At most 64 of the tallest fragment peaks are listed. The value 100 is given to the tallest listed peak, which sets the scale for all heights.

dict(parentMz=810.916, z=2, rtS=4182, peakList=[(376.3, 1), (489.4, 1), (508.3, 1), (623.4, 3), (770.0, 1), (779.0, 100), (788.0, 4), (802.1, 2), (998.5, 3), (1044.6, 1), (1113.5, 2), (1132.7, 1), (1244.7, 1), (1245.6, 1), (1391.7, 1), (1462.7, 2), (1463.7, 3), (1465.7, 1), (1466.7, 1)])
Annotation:
y1 +K(+229.16): 376.3
y2 +L: 489.4
b8: 1245.6
precursor-H2O^2: 802.1
Possible peptides: {"(+229.16)-M(+15.99)AEC(+57.02)YTMLK(+229.16)": "highly likely"}
Mods: a TMT 6/10/11-plex tag on the N-terminus, oxidation on M1, carbamidomethylation on C4 and a TMT 6/10/11-plex tag on K9; Formula: C64[13C]8H119N13[15N]2O20S3; Explained intensity: 5%; Cleavages seen: 2 of 8; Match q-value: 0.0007; Neutral mass: 1619.817 Da; Order taken from the database: M1-M7

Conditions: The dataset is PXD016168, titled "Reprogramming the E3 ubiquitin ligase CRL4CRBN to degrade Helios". Origin (species): Homo sapiens. Experimental condition: run type: fraction series; strain: Jurkat; material: cells; health: T-cell acute lymphoblastic leukemia cell line; time: 4 hours; tmt channels: vehicle (DMSO) x3, ALV1 1 µM, ALV2 1 µM; fraction: 9. Proteolysis was carried out with trypsin. Spectra were acquired by CID fragmentation; the instrument was Orbitrap Fusion Lumos. The fragment scans are low resolution (about ±0.5 m/z).